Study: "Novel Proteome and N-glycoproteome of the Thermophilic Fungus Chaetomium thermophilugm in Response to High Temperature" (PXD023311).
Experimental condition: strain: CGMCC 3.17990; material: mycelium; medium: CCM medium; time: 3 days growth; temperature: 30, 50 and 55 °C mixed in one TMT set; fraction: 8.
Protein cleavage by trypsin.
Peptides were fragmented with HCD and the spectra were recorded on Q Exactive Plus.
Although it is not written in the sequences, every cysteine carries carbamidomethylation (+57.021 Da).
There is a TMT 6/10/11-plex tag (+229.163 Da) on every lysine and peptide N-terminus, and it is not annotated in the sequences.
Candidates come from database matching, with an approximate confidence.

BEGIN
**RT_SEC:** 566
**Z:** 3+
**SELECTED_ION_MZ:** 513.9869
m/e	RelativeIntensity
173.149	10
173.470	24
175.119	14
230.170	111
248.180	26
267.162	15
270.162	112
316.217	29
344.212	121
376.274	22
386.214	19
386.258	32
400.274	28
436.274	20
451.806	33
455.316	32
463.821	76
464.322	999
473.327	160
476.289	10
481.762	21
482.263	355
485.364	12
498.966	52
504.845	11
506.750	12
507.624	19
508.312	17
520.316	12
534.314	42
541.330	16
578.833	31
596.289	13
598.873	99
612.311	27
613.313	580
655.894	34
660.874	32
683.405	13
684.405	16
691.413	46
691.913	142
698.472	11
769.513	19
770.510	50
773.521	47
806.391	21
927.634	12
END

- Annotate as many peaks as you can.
  y1 +K = 376.274, y2 +P = 473.327, y4 +PK = 927.634, y4++ = 464.322, y7++ +PGD = 598.873, b1 +N = 344.212, b4 +PGD = 613.313, b6++ +PK = 534.314, y2-H2O = 455.316, b4-NH3 = 596.289, a1 = 316.217, p-NH3+++ = 508.312, intact tag = 230.170

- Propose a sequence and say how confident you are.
  NPGDPKPK
Estimated confidence: good